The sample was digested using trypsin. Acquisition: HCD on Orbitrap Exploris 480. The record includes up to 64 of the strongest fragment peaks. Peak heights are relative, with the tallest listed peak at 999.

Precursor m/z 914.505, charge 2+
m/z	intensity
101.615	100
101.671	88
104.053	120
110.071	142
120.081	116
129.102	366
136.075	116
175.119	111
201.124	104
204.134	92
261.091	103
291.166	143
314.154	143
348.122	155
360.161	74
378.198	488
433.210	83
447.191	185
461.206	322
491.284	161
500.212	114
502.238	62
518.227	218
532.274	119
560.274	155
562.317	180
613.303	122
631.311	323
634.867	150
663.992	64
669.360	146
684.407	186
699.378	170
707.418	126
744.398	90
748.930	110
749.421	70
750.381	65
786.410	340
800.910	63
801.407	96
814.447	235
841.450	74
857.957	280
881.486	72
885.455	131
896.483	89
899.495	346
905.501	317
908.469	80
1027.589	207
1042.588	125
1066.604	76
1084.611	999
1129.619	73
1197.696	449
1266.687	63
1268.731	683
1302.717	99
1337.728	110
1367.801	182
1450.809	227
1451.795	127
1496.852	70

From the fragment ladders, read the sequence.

The precursor at m/z 914.505 with charge 2+ has a neutral mass of 1826.995 Da.

Beginning at water plus a proton (19.018), read the y ions from the C-terminus:
y2 204.134: +185.116 = tentatively G + K, order unknown
y3 291.166: +87.032 = S
y4 378.198: +87.032 = S
y5 491.284: +113.086 = L/I
y6 562.317: +71.033 = A
y7 699.378: +137.061 = H
y8 786.410: +87.032 = S
y9 899.495: +113.085 = L/I
y10 1027.589: +128.094 = K
y11 1084.611: +57.022 = G
y12 1197.696: +113.085 = L/I
y13 1268.731: +71.035 = A
y14 1367.801: +99.070 = V
y15 1496.852: +129.051 = E
Taking the last y ion from MH+ leaves 331.15 = a gap, left open

Here is the b series, read from the N-terminus and starting from a proton (1.007):
b2 201.124: +200.117 = tentatively L/I + S, or T + V, order unknown
b4 461.206: +260.082 = tentatively E + M, order unknown
b5 560.274: +99.068 = V
b6 631.311: +71.037 = A
b7 744.398: +113.087 = L/I
b(n) 1042.588: +298.190 = a gap, left open
b(n) 1129.619: +87.031 = S
b(n) 1266.687: +137.068 = H
b(n) 1337.728: +71.041 = A
b(n) 1450.809: +113.081 = L/I

The complement of y 1496.852 lies 131.03 from b 201.124: M

Result: [200.117 Da]MEVALGKLSHALSS[185.116 Da], incomplete where a mass is shown. L = Leu or Ile.

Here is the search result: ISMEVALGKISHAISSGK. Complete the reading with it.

IS accounts for the 200.117 gap (calc. 200.116).
GK accounts for the 185.116 gap (calc. 185.116).
Total: 1826.992 Da calculated, 1826.995 Da from the precursor.

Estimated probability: 99%
Ions assigned: 104.05 imm. M, 110.07 imm. H, 129.10 y1-H2O, 201.12 b2, 204.13 y2, 261.09 internal ME, 291.17 y3, 314.15 b3-H2O, 348.12 internal SME, 360.16 internal MEV, 378.20 y4, 433.21 a4, 447.19 internal SMEV, 461.21 b4, 491.28 y5, 560.27 b5, 562.32 y6, 613.30 b6-H2O, 631.31 b6, 634.87 y13^2, 669.36 b13^2, 684.41 y14^2, 699.38 y7, 744.40 b7, 748.93 y15^2, 786.41 y8, 814.45 y16^2, 841.45 b17^2, 857.96 y17^2, 881.49 y9-H2O, 899.50 y9, 905.50 precursor-H2O^2, 1027.59 y10, 1042.59 b10, 1066.60 y11-H2O, 1084.61 y11, 1129.62 b11, 1197.70 y12, 1266.69 b12, 1268.73 y13, 1337.73 b13, 1367.80 y14, 1450.81 b14, 1496.85 y15